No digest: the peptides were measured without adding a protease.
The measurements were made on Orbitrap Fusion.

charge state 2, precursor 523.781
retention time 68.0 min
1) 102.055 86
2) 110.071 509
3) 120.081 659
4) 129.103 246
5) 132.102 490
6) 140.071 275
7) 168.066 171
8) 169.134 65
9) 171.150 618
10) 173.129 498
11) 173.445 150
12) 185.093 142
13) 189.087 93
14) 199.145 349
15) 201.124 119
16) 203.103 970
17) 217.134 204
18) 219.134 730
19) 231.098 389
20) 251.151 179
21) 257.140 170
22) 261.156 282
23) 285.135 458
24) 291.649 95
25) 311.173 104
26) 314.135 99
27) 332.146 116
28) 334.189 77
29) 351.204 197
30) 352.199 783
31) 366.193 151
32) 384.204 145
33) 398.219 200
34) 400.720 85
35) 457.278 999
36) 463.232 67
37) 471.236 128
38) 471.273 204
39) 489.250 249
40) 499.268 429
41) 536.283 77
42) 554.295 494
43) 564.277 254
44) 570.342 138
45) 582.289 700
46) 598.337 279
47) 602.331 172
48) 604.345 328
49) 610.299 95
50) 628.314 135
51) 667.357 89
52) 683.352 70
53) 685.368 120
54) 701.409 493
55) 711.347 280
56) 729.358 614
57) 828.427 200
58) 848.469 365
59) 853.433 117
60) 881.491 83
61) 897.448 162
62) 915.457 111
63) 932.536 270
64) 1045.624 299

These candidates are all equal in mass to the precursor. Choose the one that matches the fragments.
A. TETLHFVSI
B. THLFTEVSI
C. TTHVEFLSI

Candidate A.

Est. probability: 99%
Labelled peaks: 102.055 Imm-E, 110.071 Imm-H, 120.081 Imm-F, 132.102 y1, 201.124 y2-H2O, 203.103 a2, 219.134 y2, 231.098 b2, 291.649 b5++, 314.135 b3-H2O, 332.146 b3, 334.189 TLH-H2O internal, 352.199 TLH internal, 384.204 HFV internal, 398.219 LHF internal, 471.236 HFVS internal, 499.268 TLHF internal, 554.295 a5, 564.277 b5-H2O, 582.289 b5, 602.331 y5, 711.347 b6-H2O, 729.358 b6, 828.427 b7, 897.448 b8-H2O, 915.457 b8